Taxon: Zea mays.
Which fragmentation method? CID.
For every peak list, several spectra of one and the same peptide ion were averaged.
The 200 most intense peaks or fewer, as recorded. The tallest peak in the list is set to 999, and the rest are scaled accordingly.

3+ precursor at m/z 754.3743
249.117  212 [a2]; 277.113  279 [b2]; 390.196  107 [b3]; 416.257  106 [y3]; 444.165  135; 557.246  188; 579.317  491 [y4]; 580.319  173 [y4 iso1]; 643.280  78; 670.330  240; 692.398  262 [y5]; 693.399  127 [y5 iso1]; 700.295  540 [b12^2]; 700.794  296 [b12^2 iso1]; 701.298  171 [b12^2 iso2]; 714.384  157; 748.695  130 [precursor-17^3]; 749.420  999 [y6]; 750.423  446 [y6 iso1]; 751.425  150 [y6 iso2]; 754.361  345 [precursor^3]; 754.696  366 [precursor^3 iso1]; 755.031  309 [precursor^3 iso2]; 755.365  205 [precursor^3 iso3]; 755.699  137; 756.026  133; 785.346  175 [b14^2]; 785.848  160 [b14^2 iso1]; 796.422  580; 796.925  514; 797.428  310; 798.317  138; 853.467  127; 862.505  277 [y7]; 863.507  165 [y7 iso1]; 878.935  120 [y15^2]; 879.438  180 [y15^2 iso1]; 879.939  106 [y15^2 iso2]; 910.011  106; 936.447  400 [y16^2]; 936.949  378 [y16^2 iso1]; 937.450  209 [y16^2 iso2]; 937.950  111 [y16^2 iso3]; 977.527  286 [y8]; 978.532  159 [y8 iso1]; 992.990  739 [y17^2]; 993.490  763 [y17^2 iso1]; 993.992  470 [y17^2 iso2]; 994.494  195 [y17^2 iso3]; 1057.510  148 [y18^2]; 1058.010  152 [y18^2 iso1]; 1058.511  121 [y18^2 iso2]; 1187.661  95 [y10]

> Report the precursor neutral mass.
2260.101 Da, calculated as (m/z − 1.00728) × 3.

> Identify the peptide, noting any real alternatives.
FEIDSETHDPLDIGIYQIR
Match probability: 99%

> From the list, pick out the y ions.
y3, y4, y5, y6, y7, y8, y10, y15, y16, y17 and y18.

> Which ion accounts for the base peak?
m/z 749.420 is assigned as y6, that is, the last 6 residues (GIYQIR), charge 1+.

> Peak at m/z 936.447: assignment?
The ion observed at m/z 936.447 is y16^2. It represents the last 16 residues (DSETHDPLDIGIYQIR), charge 2+.